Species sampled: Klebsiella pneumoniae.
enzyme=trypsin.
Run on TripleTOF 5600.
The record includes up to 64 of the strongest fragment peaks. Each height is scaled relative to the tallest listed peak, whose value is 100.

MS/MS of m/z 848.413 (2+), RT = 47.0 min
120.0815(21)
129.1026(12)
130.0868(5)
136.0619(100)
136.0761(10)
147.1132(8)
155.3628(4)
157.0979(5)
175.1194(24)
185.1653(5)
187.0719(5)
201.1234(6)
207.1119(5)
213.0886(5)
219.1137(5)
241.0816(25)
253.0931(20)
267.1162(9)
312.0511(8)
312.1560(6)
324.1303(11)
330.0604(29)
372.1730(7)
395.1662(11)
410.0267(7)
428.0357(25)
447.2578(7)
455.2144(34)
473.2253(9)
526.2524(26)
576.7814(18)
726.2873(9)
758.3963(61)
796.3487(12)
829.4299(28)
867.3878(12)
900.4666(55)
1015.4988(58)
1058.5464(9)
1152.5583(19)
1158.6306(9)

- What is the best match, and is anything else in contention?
  [Acetyl]-TDLTAHDAAPAWQTR
Confidence: fairly high
Competing matches: n/a

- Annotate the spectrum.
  {"y1": 175.1194, "internal DA": 187.0719, "b2-H2O": 241.0816, "internal HD": 253.0931, "internal AHD": 324.1303, "b3": 372.1730, "internal AHDA": 395.1662, "b4-H2O": 455.2144, "b4": 473.2253, "b5-H2O": 526.2524, "y10++": 576.7814, "y6": 758.3963, "b7": 796.3487, "y7": 829.4299, "b8": 867.3878, "y8": 900.4666, "y9": 1015.4988, "y10": 1152.5583}